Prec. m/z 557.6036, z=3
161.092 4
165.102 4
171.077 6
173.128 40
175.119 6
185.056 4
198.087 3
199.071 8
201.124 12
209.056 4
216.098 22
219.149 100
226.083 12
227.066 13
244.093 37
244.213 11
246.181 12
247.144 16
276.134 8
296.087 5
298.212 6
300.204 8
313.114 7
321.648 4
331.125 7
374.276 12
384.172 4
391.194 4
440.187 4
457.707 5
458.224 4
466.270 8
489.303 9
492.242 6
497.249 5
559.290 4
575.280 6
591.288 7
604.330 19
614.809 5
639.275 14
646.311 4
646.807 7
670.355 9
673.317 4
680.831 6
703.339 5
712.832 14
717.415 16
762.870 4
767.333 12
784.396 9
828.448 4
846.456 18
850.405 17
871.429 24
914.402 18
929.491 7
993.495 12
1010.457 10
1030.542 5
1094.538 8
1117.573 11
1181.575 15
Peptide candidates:
#1 FVDQSTM[Oxidation]ELDDKVK (confidence 99%)
Species: Entamoeba histolytica; Residues the ladder does not order: F1-V2, D3-Q4, V13-K14
Fragment annotation: 219.149: a2, 246.181: y2, 247.144: b2, 313.114: internal DQS-H2O, 331.125: internal DQS, 374.276: y3, 458.224: internal DDKV, 489.303: y4, 497.249: y8 2+, 559.290: y10-CH4SO 2+, 591.288: y10 2+, 604.330: y5, 646.311: y11-H2O 2+, 646.807: y11-NH3 2+, 680.831: y12-CH4SO 2+, 712.832: y12 2+, 717.415: y6, 828.448: y7-H2O, 846.456: y7, 929.491: y8-CH4SO, 993.495: y8, 1030.542: y9-CH4SO, 1094.538: y9, 1117.573: y10-CH4SO, 1181.575: y10
Probable second peptide in the scan: SIFQM[Oxidation]TSER (2+), giving 175.119: y1, 201.124: b2, 391.194: y3, 492.242: y4, 639.275: y5, 767.333: y6, 914.402: y7

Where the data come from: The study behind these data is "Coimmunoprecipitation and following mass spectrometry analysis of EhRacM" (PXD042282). Source organism: Entamoeba histolytica HM-1:IMSS. The sample: strain: HM-1:IMSS; material: trophozoites; genotype: HA-EhRacM overexpression; treatment: DSP crosslinking; medium: BIS medium; extract: anti-HA co-immunoprecipitation eluate. Digest: trypsin. Data acquired on Orbitrap Fusion Lumos.